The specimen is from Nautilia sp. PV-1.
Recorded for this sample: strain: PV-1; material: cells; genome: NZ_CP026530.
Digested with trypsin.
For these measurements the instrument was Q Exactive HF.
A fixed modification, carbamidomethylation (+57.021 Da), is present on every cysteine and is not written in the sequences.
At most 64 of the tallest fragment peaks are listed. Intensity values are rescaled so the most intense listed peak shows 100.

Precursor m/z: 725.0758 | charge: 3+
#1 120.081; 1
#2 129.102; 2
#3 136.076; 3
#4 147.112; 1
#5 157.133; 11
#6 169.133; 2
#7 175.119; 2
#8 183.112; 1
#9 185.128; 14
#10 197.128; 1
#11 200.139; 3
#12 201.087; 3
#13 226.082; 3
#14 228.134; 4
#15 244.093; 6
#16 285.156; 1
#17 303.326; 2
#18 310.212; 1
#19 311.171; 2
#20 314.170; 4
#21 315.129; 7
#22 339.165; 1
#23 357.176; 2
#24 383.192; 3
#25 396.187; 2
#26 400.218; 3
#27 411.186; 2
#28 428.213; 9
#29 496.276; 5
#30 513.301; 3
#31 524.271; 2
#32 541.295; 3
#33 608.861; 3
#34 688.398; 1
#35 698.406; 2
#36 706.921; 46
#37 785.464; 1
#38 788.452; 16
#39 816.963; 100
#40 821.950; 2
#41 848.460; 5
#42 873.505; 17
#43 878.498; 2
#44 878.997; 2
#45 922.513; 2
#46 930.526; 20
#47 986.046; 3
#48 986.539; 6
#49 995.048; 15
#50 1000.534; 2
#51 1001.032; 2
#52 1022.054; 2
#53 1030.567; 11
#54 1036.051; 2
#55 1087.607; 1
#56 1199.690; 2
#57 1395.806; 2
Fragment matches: 175.119 (y1 +R), 848.460 (y8), 608.861 (y11++ +LVR), 706.921 (y13++ +PV), 788.452 (y14++ +Y), 816.963 (y15++ +G), 873.505 (y16++ +I), 930.526 (y17++ +N), 995.048 (y18++ +E), 1030.567 (y19++ +A), 185.128 (b2 +IA), 314.170 (b3 +E), 428.213 (b4 +N), 541.295 (b5 +I), 1199.690 (y11-NH3), 1395.806 (y13-NH3), 698.406 (y13-NH3++), 986.046 (y18-H2O++), 1022.054 (y19-NH3++), 411.186 (b4-NH3), 524.271 (b5-NH3), 157.133 (a2), 400.218 (a4), 513.301 (a5), 169.133 (internal-PV-CO), 197.128 (internal-PV), 200.139 (internal-NI-CO), 201.087 (internal-AE), 226.082 (internal-EN-H2O), 228.134 (internal-NI), 244.093 (internal-EN), 285.156 (internal-NIG), 310.212 (internal-PVL), 315.129 (internal-AEN), 339.165 (internal-ENI-H2O), 357.176 (internal-ENI), 136.076 (imm Y)
Peptide call: IAENIGYPVLVRPSYVLGGR
Est. probability: 99%
Mods: none | Monoisotopic mass: 2172.2055 Da | Mass error: +0.0 ppm | Explained intensity: 88% | Cleavages seen: 10 of 19 | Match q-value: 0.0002 | From protein: Carbamoyl phosphate synthase large chain (carB, B9L7I5) | Measured neutral mass: 2172.206 Da